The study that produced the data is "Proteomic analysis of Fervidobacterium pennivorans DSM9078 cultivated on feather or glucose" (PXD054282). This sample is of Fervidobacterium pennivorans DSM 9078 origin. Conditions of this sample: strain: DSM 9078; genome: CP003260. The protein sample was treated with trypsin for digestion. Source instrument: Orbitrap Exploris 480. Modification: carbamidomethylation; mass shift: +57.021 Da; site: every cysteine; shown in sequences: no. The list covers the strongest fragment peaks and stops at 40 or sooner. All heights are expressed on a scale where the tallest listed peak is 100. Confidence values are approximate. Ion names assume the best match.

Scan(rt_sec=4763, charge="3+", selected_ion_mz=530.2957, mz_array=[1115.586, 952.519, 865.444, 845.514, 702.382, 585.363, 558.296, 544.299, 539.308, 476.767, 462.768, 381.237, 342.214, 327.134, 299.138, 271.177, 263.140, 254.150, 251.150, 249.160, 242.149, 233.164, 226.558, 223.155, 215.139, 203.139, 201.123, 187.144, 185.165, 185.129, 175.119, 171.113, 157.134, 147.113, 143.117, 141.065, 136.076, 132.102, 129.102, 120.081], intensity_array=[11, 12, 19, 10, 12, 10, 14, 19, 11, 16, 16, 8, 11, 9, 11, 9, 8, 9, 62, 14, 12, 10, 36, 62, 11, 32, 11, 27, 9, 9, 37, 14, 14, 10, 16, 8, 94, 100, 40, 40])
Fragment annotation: {"y1+": 132.102, "imm. Y": 136.076, "internal-IG-CO": 143.117, "internal-IG": 171.113, "y2-H2O+": 185.129, "y2+": 203.139, "a2+": 223.155, "b2+": 251.150, "internal-VY": 263.140, "internal-YY-CO": 299.138, "internal-YY": 327.134, "b8++": 476.767, "b9++": 558.296, "internal-PKDVVY": 702.382, "b8+": 952.519, "b9+": 1115.586}
What it could be: {"HIPKDVVYYIGTAL": 0.80}
Measured neutral mass: 1587.865 Da